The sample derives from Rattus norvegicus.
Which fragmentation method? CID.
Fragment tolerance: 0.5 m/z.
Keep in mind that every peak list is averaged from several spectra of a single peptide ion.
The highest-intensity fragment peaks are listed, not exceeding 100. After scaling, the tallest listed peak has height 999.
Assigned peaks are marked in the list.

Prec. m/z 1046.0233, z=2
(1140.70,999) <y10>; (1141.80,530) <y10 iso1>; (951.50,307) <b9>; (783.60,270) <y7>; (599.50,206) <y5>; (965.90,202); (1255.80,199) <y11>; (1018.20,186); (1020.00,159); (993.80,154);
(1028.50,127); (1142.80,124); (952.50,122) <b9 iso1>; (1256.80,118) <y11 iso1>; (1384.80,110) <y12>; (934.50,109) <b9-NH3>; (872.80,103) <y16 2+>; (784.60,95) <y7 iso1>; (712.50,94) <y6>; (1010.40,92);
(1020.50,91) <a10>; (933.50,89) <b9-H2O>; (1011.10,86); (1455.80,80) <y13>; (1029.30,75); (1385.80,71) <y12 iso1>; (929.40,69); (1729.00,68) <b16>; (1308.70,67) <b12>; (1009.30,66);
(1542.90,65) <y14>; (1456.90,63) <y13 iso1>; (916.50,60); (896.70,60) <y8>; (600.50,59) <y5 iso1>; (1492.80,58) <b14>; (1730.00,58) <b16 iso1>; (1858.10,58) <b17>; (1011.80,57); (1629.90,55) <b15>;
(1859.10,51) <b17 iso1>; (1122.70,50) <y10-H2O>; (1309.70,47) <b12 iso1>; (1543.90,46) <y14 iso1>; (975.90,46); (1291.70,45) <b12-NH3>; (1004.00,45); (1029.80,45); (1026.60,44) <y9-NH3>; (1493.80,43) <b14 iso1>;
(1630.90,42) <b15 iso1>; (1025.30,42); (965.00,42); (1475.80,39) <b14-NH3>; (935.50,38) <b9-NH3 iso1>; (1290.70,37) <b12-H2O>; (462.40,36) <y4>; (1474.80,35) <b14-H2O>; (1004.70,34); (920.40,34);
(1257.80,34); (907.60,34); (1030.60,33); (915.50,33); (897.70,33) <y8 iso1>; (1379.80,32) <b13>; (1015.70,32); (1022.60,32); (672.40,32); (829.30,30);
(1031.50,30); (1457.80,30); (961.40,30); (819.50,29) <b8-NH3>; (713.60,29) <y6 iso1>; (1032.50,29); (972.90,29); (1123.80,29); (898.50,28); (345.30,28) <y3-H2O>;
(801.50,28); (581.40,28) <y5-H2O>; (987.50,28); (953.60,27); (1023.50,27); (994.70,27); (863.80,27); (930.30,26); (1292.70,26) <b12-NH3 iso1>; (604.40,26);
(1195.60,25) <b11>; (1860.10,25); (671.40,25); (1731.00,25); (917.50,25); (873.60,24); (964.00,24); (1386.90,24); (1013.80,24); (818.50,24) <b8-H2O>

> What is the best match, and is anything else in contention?
#1 FSISNSAEDPFIAIHVESK (0.99)

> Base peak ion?
The ion y10 accounts for m/z 1140.70: the last 10 residues (PFIAIHVESK), charge 1+.

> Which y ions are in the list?
y4, y5, y6, y7, y8, y10, y11, y12, y13, y14 and y16.

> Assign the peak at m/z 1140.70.
For m/z 1140.70, the assignment is y10: the last 10 residues (PFIAIHVESK), charge 1+.

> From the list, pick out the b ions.
b9, b11, b12, b13, b14, b15, b16 and b17.